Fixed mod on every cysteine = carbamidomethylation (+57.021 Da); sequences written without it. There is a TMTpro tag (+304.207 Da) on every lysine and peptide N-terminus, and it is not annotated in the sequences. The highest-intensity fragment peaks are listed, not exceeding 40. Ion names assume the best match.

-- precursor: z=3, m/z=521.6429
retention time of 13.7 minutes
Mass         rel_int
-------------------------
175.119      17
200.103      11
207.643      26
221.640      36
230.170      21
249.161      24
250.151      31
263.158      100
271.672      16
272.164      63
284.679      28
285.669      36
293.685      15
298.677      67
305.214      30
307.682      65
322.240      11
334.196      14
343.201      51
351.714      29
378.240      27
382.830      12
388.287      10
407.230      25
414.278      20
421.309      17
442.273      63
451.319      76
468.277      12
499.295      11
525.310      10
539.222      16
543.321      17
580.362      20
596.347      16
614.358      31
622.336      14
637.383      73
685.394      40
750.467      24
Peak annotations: int(AQ) 200.103, b1²⁺ 221.640, b2-H2O²⁺ 263.158, b2²⁺ 272.164, b3-H2O²⁺ 298.677, tag ion 305.214, b3²⁺ 307.682, b4-H2O²⁺ 334.196, b4²⁺ 343.201, b5²⁺ 407.230, a1 414.278, b1 442.273, y1 451.319, b2-H2O 525.310, b2 543.321, y2 580.362, b3-H2O 596.347, b3 614.358, y3 637.383, b4 685.394, y4 750.467
Candidate: HTAAQLGEK
Posterior probability: 0.99
Modifications: only the fixed ones
Molecular formula: C56[13C]14H117N15[15N]4O20
Calculated monoisotopic mass: 1561.9073 Da
Share of listed intensity explained: 70%
Measured neutral mass: 1561.907 Da

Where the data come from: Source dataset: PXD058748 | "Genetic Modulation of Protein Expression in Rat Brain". Material from Rattus norvegicus was analysed. Proteins were subjected to digestion with trypsin. Acquisition details: instrument Orbitrap Fusion, fragmentation HCD.